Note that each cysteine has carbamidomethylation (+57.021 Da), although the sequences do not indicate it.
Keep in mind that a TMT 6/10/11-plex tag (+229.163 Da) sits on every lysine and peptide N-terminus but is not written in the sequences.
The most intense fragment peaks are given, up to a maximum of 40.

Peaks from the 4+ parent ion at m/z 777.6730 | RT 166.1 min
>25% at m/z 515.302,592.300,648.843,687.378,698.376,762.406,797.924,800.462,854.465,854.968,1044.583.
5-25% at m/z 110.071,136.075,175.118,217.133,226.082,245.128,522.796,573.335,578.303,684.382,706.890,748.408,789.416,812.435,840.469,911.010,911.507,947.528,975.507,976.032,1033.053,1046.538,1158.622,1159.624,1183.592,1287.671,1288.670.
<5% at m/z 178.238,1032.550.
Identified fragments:
- 797.924: b13 2+
- 762.406: b12 2+
- 648.843: b10 2+
- 592.300: b9 2+
- 698.376: b11 2+
- 1044.583: y9
- 800.462: y7
- 687.378: y6
- 854.968: b14 2+ isotope
- 515.302: b3
- 854.465: b14 2+
- 1046.538: b8
- 573.335: y5
- 947.528: y8
- 217.133: int(PF-CO)
- 812.435: b6
- 110.071: immonium H
- 1159.624: y10 isotope
- 245.128: int(PF)
- 1158.622: y10
- 175.118: y1
- 1033.053: b17 2+ isotope
- 911.507: b15 2+ isotope
- 522.796: y9 2+
- 1183.592: b9
- 136.075: immonium Y
- 1288.670: y23-NH3 2+
- 911.010: b15 2+
- 1287.671: y11
- 789.416: b13-NH3 2+
- 1032.550: b17 2+
Likeliest peptide: LGDPAEYAHLVQAIIENPFINGEVIR (very high, 99%)
PTMs: only the fixed ones
Bonds covered: 17 of 25
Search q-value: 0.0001
Species: Felis catus
Precursor neutral mass: 3106.663 Da
Order not fixed by the main ion series: L1-D3, P4-E6, Y7-A8, G22-I25

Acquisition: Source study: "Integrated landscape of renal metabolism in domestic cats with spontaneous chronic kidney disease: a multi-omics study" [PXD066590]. The biological source of the sample is Felis catus. Conditions of this sample: material: kidney medulla. Proteins were cut into peptides with trypsin. These spectra were measured on Orbitrap Fusion Lumos.